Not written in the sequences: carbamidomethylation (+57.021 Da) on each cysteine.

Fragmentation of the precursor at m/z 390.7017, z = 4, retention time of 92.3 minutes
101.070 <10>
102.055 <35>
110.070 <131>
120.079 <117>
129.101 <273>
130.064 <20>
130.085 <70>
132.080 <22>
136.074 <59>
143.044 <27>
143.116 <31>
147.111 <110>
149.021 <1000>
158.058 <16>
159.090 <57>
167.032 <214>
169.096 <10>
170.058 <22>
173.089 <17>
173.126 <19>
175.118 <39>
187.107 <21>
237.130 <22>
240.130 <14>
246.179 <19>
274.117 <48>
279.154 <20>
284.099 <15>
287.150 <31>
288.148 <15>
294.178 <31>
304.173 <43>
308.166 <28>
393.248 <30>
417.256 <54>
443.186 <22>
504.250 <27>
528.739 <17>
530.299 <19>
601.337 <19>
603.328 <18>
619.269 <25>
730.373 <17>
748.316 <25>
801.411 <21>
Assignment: VDWKETAEAHVFK, 99%
Mods: none | Monoisotopic mass: 1558.7780 Da | Precursor error: -0.2 ppm | Explained intensity: 34% | Cleavages seen: 7 of 12 | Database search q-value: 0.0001
Peaks accounted for:
y1-H2O 129.10
imm(H) 110.07
imm(F) 120.08
y1 147.11
y1-NH3 130.09
imm(W) 159.09
imm(E) 102.06
y2 294.18
y3 393.25
int AHV 308.17
y7 801.41
a2 187.11
y4 530.30
y5 601.34
y6 730.37

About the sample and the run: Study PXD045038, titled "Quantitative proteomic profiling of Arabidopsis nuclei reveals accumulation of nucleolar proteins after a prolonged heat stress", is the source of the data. Sampled organism(s): Arabidopsis thaliana. The protease used was trypsin. Instrument used: Q Exactive Plus.